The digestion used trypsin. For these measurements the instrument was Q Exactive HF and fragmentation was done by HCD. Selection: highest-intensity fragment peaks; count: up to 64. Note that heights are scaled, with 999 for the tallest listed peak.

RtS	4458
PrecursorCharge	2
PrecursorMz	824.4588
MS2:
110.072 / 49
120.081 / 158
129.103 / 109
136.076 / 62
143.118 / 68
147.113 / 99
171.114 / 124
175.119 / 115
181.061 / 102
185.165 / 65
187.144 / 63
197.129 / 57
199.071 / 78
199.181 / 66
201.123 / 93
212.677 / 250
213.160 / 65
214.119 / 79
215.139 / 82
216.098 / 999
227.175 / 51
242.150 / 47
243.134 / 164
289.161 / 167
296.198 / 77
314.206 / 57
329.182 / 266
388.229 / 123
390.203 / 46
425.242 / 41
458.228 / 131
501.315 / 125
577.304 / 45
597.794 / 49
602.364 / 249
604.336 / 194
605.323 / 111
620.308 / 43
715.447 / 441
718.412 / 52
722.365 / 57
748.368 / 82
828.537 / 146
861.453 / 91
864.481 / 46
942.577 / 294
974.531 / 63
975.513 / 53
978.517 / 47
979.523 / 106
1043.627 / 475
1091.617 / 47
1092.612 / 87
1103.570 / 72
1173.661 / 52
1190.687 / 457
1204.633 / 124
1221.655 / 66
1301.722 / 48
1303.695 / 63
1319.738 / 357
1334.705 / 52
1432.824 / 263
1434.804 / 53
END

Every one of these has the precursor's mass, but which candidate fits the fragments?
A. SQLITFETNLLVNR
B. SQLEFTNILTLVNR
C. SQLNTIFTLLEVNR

B - SQLEFTNILTLVNR. The matched b and y ions number 8 for A, 15 for B and 7 for C.

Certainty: 99%
Interpreted peaks:
175.119	y1
289.161	y2
388.229	y3
501.315	y4
602.364	y5
715.447	y6
828.537	y7
942.577	y8
1043.627	y9
1190.687	y10
1319.738	y11
1432.824	y12
216.098	b2
329.182	b3
458.228	b4
1173.661	y10-17
1301.722	y11-18
199.071	b2-17
185.165	int(LV-28)
187.144	int(LT-28)
197.129	int(LT-18)
199.181	int(IL-28)
213.160	int(LV)
214.119	int(VN)
215.139	int(LT)
227.175	int(IL)
242.150	int(QL)
243.134	int(LE)
296.198	int(TLV-18)
314.206	int(TLV)
390.203	int(LEF)
120.081	immonium F
Likely interfering peptide: VASSVTELIQAAEAMK (2+), giving y1 147.113, b2 171.114, y6 620.308, y7 748.368, y8 861.453, y9 974.531, y11 1204.633, y12 1303.695